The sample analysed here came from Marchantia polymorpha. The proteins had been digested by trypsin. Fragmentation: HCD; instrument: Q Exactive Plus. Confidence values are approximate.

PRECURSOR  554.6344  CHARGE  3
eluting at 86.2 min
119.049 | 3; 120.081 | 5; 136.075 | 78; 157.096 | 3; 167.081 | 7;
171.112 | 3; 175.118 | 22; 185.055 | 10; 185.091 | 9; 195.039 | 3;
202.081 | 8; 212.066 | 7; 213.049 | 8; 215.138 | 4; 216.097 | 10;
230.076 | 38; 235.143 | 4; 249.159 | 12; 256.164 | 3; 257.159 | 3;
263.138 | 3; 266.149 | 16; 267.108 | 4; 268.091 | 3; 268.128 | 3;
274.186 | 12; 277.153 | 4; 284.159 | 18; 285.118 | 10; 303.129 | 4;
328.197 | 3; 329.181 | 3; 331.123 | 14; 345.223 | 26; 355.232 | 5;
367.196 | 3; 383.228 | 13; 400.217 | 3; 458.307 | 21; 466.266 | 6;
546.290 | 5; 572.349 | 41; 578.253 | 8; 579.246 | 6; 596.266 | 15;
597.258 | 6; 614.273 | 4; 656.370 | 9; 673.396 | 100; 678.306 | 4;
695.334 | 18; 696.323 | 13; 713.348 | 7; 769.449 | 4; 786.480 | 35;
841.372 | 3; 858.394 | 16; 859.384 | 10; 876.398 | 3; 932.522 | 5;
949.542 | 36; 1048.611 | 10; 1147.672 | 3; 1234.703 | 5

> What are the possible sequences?
DNTPSVVYITNLAVR (confidence 0.99)

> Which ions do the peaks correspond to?
Y immonium at 136.075 | internal-PS-CO at 157.096 | internal-PS-H2O at 167.081 | internal-AV at 171.112 | y1 at 175.118 | internal-PS at 185.091 | a2 at 202.081 | b2-H2O at 212.066 | b2-NH3 at 213.049 | internal-IT at 215.138 | internal-NT at 216.097 | b2 at 230.076 | internal-VY-CO at 235.143 | internal-YI-CO at 249.159 | y2-NH3 at 257.159 | internal-VY at 263.138 | internal-PSV-H2O at 266.149 | y2 at 274.186 | internal-YI at 277.153 | internal-PSV at 284.159 | a3 at 303.129 | y3-NH3 at 328.197 | internal-ITN at 329.181 | b3 at 331.123 | y3 at 345.223 | internal-PSVV at 383.228 | internal-TNLA at 400.217 | y4 at 458.307 | y8-H2O(2+) at 466.266 | internal-PSVVY at 546.290 | y5 at 572.349 | b6-H2O at 596.266 | b6 at 614.273 | y6-NH3 at 656.370 | y6 at 673.396 | b7-H2O at 695.334 | b7-NH3 at 696.323 | b7 at 713.348 | y7-NH3 at 769.449 | y7 at 786.480 | b8-H2O at 858.394 | b8-NH3 at 859.384 | b8 at 876.398 | y8-NH3 at 932.522 | y8 at 949.542 | y9 at 1048.611 | y10 at 1147.672 | y11 at 1234.703

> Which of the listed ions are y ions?
y1, y2, y3, y4, y5, y6, y7, y8, y9, y10 and y11.

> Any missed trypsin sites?
No missed cleavages.

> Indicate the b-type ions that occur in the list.
b2, b3, b6, b7 and b8.